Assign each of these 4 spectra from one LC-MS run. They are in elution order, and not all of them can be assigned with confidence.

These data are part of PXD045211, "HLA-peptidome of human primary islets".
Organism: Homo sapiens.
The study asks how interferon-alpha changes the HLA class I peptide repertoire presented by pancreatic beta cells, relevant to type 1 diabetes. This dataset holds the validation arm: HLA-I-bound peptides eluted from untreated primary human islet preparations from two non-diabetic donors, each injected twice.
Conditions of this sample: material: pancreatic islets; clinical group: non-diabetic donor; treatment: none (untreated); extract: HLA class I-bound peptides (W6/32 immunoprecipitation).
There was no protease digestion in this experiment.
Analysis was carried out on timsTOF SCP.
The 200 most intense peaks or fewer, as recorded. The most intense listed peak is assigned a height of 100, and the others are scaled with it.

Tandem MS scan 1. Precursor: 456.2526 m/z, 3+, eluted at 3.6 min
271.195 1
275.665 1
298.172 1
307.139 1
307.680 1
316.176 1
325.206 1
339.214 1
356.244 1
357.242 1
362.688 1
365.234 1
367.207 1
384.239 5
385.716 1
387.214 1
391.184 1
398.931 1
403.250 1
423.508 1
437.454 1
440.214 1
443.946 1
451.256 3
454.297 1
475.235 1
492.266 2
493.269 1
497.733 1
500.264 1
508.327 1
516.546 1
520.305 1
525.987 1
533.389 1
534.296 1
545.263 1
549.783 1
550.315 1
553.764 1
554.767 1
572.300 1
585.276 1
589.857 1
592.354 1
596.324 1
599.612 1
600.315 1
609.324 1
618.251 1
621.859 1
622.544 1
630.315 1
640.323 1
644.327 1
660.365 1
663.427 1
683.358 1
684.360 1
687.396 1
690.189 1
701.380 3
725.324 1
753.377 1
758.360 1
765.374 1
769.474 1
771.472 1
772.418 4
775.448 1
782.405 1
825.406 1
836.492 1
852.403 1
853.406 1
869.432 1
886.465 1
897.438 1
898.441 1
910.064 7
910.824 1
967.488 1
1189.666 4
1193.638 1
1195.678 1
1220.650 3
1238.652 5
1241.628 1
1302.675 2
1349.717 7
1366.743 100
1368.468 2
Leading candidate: no confident match

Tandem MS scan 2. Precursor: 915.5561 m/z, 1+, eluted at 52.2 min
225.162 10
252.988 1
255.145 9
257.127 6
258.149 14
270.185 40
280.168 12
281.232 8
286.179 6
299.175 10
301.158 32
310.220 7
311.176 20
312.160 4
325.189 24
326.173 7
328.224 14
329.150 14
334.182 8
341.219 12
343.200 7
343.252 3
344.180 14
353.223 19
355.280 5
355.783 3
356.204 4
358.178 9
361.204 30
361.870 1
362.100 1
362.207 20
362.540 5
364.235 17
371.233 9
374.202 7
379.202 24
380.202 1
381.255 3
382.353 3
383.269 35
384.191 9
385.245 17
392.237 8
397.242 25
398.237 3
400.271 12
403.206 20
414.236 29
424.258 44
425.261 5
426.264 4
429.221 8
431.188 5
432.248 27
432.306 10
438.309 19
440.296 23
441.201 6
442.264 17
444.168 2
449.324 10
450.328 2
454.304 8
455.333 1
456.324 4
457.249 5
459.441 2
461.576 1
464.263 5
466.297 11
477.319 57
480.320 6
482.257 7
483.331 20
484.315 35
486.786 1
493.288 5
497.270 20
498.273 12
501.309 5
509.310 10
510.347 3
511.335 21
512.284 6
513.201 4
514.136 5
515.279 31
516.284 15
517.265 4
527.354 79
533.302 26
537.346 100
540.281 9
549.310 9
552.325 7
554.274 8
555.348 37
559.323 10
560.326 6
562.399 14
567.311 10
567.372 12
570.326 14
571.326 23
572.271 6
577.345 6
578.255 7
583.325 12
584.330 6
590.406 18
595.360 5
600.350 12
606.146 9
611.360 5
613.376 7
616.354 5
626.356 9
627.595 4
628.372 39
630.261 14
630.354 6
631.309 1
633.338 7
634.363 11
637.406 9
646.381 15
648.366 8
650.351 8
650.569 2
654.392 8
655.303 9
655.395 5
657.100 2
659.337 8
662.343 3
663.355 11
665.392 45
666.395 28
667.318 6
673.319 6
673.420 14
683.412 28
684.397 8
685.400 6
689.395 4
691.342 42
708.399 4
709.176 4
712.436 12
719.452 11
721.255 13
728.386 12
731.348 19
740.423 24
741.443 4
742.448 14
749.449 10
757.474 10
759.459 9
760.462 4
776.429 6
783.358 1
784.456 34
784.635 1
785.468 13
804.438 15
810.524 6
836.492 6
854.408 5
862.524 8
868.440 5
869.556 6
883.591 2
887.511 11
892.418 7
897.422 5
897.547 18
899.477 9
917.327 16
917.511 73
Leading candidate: GVLLTAQTI (95%)
Modifications: none
Molecular formula: C41H74N10O13
Precursor error: +5.6 ppm
Cleavages seen: 7 of 8
Protein match: Protein 4.1 (EPB41, P11171)
Fragment assignments:
- b3+, 270.185
- int LTA, 286.179
- int LLT, 328.224
- y3-H2O+, 343.200
- y3+, 361.204
- b4+, 383.269
- y4-H2O+, 414.236
- y4+, 432.248
- a5+, 456.324
- b5-H2O+, 466.297
- b5+, 484.315
- y5-H2O+, 515.279
- y5-H2O+ 13C, 516.284
- a6+, 527.354
- y5+, 533.302
- b6-H2O+, 537.346
- b6+, 555.348
- y6-H2O+, 628.372
- y6+, 646.381
- b7-H2O+, 665.392
- b7-H2O+ 13C, 666.395
- b7+, 683.412
- y7-H2O+, 741.443
- y7-NH3+, 742.448
- y7+, 759.459
- y7+ 13C, 760.462
- b8+, 784.456
- b8+ 13C, 785.468
- precursor-H2O+, 897.547

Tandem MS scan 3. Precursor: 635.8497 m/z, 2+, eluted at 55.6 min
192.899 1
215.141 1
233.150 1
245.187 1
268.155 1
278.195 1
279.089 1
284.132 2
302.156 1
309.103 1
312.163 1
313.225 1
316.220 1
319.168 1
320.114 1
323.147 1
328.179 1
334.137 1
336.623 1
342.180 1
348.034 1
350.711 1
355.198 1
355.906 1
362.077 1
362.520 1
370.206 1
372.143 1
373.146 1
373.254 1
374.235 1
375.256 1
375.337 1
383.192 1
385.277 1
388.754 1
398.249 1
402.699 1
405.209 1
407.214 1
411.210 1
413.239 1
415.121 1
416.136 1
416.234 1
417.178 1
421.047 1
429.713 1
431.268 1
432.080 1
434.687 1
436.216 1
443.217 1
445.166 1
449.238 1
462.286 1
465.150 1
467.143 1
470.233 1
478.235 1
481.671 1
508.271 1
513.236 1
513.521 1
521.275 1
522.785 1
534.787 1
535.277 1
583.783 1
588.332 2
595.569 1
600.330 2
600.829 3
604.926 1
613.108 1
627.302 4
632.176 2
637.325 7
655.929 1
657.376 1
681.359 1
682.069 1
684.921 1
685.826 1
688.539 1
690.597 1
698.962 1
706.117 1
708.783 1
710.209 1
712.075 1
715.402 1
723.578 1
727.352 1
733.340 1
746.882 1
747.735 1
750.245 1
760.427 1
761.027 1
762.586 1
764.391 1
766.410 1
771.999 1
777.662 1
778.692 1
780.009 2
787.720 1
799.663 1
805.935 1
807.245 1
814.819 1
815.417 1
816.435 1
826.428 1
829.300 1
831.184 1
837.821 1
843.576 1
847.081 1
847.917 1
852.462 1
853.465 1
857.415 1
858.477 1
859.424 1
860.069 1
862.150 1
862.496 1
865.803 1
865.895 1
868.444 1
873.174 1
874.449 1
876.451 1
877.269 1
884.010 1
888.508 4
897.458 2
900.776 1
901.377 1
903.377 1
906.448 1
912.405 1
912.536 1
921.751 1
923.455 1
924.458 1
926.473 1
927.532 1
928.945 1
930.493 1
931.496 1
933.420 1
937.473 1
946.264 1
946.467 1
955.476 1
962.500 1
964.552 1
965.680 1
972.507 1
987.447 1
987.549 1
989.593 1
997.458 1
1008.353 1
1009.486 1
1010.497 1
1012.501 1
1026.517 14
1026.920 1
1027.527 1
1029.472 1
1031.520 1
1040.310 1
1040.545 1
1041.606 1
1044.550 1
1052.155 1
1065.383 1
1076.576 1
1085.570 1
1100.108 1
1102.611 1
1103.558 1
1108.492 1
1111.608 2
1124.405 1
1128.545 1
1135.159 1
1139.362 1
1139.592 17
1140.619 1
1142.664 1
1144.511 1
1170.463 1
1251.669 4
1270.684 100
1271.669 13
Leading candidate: APDVGRMGIEIL (99%)
Modifications: none
Molecular formula: C55H95N15O17S
Precursor error: +7.7 ppm
Cleavages seen: 9 of 11
Protein match: Flotillin-2 (FLOT2, Q14254)
Fragment assignments:
- y2+, 245.187
- b3+, 284.132
- int MGI, 302.156
- int PDV, 312.163
- a4+, 355.198
- y3+, 374.235
- b4+, 383.192
- int GIEI, 413.239
- y7++, 416.234
- b9++, 449.238
- y11++, 600.330
- y11++ 13C, 600.829
- y6-H2O+, 657.376
- b7+, 727.352
- y8+, 888.508
- b9+, 897.458
- y9+, 987.549
- b10-NH3+, 1009.486
- b10+, 1026.517
- b10+ 13C, 1027.527
- y10-NH3+, 1085.570
- y10+, 1102.611
- a11+, 1111.608
- b11+, 1139.592
- precursor+, 1270.684
- precursor+ 13C, 1271.669

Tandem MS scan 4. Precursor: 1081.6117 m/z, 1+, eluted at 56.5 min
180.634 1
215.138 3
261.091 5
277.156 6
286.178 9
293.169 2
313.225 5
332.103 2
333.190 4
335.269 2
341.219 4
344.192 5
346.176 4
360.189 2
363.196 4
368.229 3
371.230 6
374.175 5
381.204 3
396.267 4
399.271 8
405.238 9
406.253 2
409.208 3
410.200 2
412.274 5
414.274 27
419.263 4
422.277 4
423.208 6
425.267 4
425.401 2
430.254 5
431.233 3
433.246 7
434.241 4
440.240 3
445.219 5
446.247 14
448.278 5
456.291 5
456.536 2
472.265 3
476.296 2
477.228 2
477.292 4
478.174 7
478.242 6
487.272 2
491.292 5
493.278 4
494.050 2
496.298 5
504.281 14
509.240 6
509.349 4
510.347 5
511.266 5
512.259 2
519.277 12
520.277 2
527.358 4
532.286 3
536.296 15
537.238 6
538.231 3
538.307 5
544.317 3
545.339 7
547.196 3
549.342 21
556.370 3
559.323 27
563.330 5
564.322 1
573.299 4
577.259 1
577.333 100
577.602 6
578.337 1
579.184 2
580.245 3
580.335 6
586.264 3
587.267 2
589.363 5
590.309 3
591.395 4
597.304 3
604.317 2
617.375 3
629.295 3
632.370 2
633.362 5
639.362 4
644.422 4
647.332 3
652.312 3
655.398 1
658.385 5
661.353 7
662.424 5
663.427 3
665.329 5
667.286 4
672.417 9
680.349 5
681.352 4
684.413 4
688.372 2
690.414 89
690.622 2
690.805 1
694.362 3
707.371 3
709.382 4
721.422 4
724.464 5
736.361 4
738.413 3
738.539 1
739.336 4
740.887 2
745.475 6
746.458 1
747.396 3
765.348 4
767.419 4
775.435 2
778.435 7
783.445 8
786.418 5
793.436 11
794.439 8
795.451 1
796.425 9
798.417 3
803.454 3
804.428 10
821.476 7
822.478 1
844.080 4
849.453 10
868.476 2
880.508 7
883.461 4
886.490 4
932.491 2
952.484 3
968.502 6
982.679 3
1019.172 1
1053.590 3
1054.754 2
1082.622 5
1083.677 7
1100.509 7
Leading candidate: TLAKYLMEL (95%)
Modifications: none
Molecular formula: C50H84N10O14S
Precursor error: +14.3 ppm
Cleavages seen: 6 of 8
Fragment assignments:
- b2+, 215.138
- b3+, 286.178
- int LAK, 313.225
- int AKY, 363.196
- y3-H2O+, 374.175
- b4-H2O+, 396.267
- b4+, 414.274
- int KYLM, 536.296
- int YLME, 537.238
- a5+, 549.342
- b5-H2O+, 559.323
- b5+, 577.333
- b5+ 13C, 578.337
- a6+, 662.424
- a6+ 13C, 663.427
- b6-H2O+, 672.417
- b6+, 690.414
- y6-H2O+, 778.435
- y6+, 796.425
- b7-H2O+, 803.454
- b7-NH3+, 804.428
- b7+, 821.476
- b7+ 13C, 822.478
- y7-H2O+, 849.453
- b8-H2O+, 932.491